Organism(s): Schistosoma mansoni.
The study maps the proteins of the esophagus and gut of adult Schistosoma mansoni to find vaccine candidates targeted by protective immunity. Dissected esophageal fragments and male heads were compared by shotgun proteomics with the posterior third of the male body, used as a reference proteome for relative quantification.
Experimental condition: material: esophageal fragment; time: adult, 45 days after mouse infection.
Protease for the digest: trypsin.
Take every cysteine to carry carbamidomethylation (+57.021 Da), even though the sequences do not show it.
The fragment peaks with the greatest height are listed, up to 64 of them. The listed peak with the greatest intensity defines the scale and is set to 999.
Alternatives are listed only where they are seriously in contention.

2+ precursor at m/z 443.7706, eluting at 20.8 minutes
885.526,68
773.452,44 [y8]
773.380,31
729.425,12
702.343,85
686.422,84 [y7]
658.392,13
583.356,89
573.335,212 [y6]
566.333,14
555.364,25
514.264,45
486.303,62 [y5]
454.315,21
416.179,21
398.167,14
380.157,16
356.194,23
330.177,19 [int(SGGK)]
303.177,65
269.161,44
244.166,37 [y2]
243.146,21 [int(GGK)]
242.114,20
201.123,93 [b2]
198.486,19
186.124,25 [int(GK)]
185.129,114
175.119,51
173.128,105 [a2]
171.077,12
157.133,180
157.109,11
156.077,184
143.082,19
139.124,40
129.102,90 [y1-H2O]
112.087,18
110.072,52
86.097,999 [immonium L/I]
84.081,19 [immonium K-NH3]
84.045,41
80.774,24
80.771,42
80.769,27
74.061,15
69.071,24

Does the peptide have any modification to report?
No, none.

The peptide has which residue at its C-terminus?
K = lysine.

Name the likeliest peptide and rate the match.
#1 LSLSGGKPK - secure, 99%
Another precursor seems to contribute: IASTASSIH/2 at m/z 443.73, with 156.077 -> y1, 185.129 -> b2, 269.161 -> y2, 356.194 -> y3, 514.264 -> y5, 702.343 -> y7, 773.380 -> y8